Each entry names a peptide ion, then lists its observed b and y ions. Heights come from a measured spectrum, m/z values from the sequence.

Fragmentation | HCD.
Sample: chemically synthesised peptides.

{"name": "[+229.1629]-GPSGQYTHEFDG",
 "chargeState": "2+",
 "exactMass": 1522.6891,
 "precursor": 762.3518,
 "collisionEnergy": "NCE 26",
 "mz": [191.07,287.19,467.18,471.28,528.30,529.27,593.79,604.24,656.36,667.32,705.28,724.84,819.42,868.35,920.47,1057.53,1186.57,1237.51],
 "int": [2,2,2,2,1,27,100,12,11,40,6,58,16,2,39,9,1,2],
 "ion": ["y2","b1","y4","b3","b4","b8^2+","b9^2+","y5","b5","b10^2+","y6","b11^2+","b6","y7","b7","b8","b9","y11"]}

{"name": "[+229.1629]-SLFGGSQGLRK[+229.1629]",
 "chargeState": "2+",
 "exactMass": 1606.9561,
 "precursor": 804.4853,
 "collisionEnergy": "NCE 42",
 "mz": [317.20,376.28,430.29,532.38,577.35,589.85,616.85,634.38,645.46,691.40,702.48,778.43,906.49,917.57,963.51,974.59,1031.62,1076.59,1178.68,1291.77],
 "int": [100,78,55,6,29,5,10,15,4,11,7,13,13,4,14,7,30,11,29,12],
 "ion": ["b1","y1","b2","y2","b3","y9^2+","b10^2+","b4","y3","b5","y4","b6","b7","y6","b8","y7","y8","b9","y9","y10"]}

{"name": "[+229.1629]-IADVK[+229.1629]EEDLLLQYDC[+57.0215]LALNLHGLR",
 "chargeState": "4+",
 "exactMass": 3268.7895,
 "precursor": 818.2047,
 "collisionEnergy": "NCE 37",
 "mz": [175.12,241.65,288.20,343.25,345.22,355.21,411.75,414.29,447.27,482.28,493.33,503.81,529.32,557.85,583.83,595.37,622.37,628.39,679.88,709.41,736.42,792.97,822.49,849.51,893.53,913.54,995.07,1006.62,1052.58,1132.60,1166.65,1189.14,1224.66,1281.67,1358.76,1444.74,1471.84,1572.80,1584.92],
 "int": [7,3,1,4,13,1,2,2,3,13,10,1,11,8,2,8,6,1,87,23,81,100,24,44,36,31,3,11,14,5,11,1,2,11,2,8,1,3,1],
 "ion": ["y1","y4^2+","y2","b1","y3","y6^2+","y7^2+","b2","y8^2+","y4","b5^2+","y9^2+","b3","b6^2+","y10^2+","y5","b7^2+","b4","b8^2+","y6","b9^2+","b10^2+","y7","b11^2+","y8","b12^2+","b13^2+","y9","b14^2+","b15^2+","y10","b16^2+","b17^2+","y11","b8","y12","b9","y13","b10"]}

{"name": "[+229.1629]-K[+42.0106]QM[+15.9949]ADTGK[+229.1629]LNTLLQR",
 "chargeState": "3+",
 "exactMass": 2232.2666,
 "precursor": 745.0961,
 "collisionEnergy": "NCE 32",
 "mz": [175.12,400.28,528.33,636.40,686.93,744.44,745.43,779.96,861.43],
 "int": [3,3,1,1,9,2,100,1,1],
 "ion": ["y1","b1","b2","y9^2+","y10^2+","y6","b9^2+","y12^2+","b5"]}

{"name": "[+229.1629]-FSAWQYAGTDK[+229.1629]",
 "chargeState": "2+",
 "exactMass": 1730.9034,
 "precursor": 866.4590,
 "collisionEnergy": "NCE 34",
 "mz": [376.28,377.24,464.27,491.30,535.31,592.35,649.37,720.41,721.39,849.45,883.47,1011.53,1012.51,1083.55,1197.61,1355.68,1356.64],
 "int": [100,26,26,13,46,18,47,33,36,42,33,25,28,22,31,17,37],
 "ion": ["y1","b1","b2","y2","b3","y3","y4","y5","b4","b5","y6","y7","b6","b7","y8","y10","b10"]}

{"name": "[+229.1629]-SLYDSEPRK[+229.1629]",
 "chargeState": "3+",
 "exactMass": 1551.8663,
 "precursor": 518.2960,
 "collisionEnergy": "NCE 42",
 "mz": [315.22,317.20,376.28,423.26,430.29,593.35,618.84,708.38,795.41,924.45],
 "int": [100,18,55,47,26,14,4,51,16,11],
 "ion": ["y3^2+","b1","y1","y5^2+","b2","b3","y8^2+","b4","b5","b6"]}

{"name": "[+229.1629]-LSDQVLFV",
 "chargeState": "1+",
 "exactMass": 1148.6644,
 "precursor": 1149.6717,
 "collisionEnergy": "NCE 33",
 "mz": [343.25,430.29,545.31,673.37,772.44,885.52,1032.59],
 "int": [21,12,100,97,97,77,29],
 "ion": ["b1","b2","b3","b4","b5","b6","b7"]}